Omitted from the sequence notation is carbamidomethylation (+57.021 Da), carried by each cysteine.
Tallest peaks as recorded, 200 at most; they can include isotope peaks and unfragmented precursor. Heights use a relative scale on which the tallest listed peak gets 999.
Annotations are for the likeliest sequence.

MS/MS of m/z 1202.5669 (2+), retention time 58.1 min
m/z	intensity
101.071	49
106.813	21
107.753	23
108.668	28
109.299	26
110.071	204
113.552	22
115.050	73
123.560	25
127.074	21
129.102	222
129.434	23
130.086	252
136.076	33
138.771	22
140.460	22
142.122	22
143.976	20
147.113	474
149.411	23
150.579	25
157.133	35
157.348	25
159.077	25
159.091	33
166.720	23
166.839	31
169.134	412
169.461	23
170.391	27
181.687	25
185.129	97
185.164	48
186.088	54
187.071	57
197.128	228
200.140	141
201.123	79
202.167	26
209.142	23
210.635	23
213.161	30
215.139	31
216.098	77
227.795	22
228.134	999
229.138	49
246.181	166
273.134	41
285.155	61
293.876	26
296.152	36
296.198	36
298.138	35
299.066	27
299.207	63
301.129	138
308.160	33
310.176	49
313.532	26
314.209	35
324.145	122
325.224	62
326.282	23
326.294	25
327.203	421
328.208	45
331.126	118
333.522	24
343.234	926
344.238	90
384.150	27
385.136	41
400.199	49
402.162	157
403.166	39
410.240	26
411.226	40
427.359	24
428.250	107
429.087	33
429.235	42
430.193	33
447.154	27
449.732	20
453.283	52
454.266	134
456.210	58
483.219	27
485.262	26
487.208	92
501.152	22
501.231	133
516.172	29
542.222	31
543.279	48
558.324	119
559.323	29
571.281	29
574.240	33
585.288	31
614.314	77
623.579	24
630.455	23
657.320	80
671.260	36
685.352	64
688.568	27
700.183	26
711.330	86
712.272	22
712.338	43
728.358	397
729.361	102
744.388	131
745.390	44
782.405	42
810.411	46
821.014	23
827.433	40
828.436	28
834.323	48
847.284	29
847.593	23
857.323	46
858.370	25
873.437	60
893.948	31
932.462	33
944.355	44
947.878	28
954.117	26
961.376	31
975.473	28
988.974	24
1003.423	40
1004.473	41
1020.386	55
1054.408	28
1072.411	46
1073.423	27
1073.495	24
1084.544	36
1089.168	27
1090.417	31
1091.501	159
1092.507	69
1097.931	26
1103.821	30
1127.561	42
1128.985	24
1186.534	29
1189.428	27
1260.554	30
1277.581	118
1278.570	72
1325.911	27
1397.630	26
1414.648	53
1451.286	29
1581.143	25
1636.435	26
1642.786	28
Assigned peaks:
* 228.134 = b2
* 343.234 = y3
* 147.113 = y1
* 327.203 = b3
* 169.134 = internal PV-CO
* 728.358 = b7
* 130.086 = y1-NH3
* 197.128 = internal PV
* 129.102 = y1-H2O
* 110.071 = H immonium
* 246.181 = y2
* 1091.501 = y10
* 402.162 = internal TDNA
* 200.140 = a2
* 301.129 = internal YH
* 454.266 = y4-NH3
* 744.388 = y7
* 324.145 = internal HW
* 558.324 = y5
* 1277.581 = y11
* 331.126 = internal TDN
* 428.250 = b4
* 729.361 = b7 iso1
* 487.208 = internal YHW
* 344.238 = y3 iso1
* 711.330 = b7-NH3
* 657.320 = b6
* 201.123 = internal VT
* 216.098 = internal SQ
* 115.050 = b1
* 1092.507 = y10 iso1
* 299.207 = a3
* 325.224 = y3-H2O
* 285.155 = internal NAV
* 873.437 = y8
* 187.071 = internal EG
* 186.088 = internal NA
* 1414.648 = y12
* 453.283 = y4-H2O
* 229.138 = b2 iso1
* 101.071 = Q immonium
* 400.199 = internal VYH
* 543.279 = b5
* 185.164 = internal LV-CO
* 328.208 = b3 iso1
* 745.390 = y7 iso1
* 712.338 = b7-NH3 iso1
* 429.235 = internal LVTD
* 1004.473 = y9
* 273.134 = internal YH-CO
* 827.433 = b8
* 403.166 = internal TDNA iso1
* 296.152 = internal HW-CO
* 296.198 = internal LVT-H2O
* 314.209 = internal LVT
* 574.240 = internal YHWS
* 430.193 = internal VTDN
* 136.076 = Y immonium
* 159.091 = W immonium
* 542.222 = internal HWSM
* 213.161 = internal LV
* 1260.554 = y11-NH3
* 559.323 = y5 iso1
* 828.436 = b8 iso1
* 447.154 = internal MEGE
* 410.240 = b4-H2O
* 159.077 = internal EG-CO
* 1073.495 = y10-H2O
Shortlist:
  (carb)-ALVTDNAVYHWSMEGESQPVK, probability 99%
Modifications: carbamylation on the N-terminus | Monoisotopic mass: 2403.1165 Da | Precursor error: +1.1 ppm | Source protein: Clathrin heavy chain 1 (CLTC, Q00610) | Protein's organism: Homo sapiens | Residues the ladder does not order: G15-E16, S17-Q18

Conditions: Sample: Homo sapiens. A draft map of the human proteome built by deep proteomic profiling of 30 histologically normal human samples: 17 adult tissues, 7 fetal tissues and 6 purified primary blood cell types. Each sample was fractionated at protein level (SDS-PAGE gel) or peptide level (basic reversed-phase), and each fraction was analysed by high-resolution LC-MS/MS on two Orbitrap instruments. Sample conditions: clinical group: histologically normal; time: adult; material: monocytes; extract: basic reversed-phase peptide fractionation; method: basic reversed-phase fractionation, LTQ Orbitrap Velos; fraction: 09. How were the ions fragmented? By HCD.